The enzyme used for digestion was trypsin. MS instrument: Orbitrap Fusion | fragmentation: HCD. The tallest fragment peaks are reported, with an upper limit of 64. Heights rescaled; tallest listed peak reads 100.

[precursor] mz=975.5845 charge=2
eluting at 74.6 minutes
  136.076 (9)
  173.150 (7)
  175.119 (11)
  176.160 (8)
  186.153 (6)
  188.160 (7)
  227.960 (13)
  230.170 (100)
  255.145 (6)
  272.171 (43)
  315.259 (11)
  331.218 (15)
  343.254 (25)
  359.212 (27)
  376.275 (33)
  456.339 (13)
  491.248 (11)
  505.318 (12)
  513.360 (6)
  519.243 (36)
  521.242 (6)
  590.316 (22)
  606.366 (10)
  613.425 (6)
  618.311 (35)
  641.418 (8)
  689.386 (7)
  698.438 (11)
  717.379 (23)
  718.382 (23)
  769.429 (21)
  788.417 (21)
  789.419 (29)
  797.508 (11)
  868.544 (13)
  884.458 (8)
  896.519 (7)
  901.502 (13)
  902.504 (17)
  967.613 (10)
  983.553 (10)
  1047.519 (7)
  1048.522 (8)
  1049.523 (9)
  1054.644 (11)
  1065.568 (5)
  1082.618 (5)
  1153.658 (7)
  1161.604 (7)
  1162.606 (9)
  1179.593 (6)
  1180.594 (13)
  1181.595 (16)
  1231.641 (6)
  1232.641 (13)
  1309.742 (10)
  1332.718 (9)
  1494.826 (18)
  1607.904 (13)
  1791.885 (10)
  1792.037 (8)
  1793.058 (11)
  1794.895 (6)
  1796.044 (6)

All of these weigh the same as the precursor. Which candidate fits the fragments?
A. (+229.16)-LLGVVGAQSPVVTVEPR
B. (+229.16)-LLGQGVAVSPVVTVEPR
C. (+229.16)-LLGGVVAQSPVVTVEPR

(+229.16)-LLGQGVAVSPVVTVEPR (B). Count the b and y ions that match: 11 for A, 18 for B and 11 for C.

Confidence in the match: 0.99
Labelled peaks: [(230.170, "whole tag"), (272.171, "y(2)+"), (343.254, "b(1)+"), (1494.826, "y(15)+"), (1607.904, "y(16)+"), (456.339, "b(2)+"), (868.544, "b(7)+"), (315.259, "a(1)+"), (1054.644, "b(9)+"), (175.119, "y(1)+"), (797.508, "b(6)+"), (698.438, "b(5)+"), (1309.742, "y(13)+"), (967.613, "b(8)+"), (983.553, "y(9)+"), (641.418, "b(4)+"), (1153.658, "y(11)+"), (896.519, "y(8)+"), (613.425, "a(4)+"), (513.360, "b(3)+"), (255.145, "y(2)-NH3+"), (1082.618, "y(10)+")]